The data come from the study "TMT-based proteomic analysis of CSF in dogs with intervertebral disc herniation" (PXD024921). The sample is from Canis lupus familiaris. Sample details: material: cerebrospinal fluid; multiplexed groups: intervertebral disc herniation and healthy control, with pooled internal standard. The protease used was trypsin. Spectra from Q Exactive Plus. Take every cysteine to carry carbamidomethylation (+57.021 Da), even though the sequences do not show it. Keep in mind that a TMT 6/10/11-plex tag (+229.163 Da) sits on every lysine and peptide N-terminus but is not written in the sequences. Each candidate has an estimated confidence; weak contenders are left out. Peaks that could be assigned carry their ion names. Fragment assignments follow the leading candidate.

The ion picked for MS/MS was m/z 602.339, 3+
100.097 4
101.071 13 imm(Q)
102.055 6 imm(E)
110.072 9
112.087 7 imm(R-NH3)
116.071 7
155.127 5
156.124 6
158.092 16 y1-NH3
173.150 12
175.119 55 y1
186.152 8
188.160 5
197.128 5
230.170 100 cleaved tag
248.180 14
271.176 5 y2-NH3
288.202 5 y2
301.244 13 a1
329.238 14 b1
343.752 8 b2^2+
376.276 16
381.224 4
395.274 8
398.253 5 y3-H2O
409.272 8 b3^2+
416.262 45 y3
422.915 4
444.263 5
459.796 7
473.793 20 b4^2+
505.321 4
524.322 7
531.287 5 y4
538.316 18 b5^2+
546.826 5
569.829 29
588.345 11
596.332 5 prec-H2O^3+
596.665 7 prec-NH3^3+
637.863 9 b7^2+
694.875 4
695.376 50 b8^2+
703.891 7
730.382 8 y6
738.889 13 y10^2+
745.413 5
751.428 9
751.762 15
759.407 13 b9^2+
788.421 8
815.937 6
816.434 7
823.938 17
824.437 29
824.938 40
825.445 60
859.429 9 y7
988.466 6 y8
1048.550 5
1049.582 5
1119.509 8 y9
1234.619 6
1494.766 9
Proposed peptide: VKMEEQADQIR, secure
Calculated monoisotopic mass: 1803.9919 Da
Share of listed intensity explained: 54%
Bonds covered: 9 of 10
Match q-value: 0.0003
Precursor neutral mass: 1803.995 Da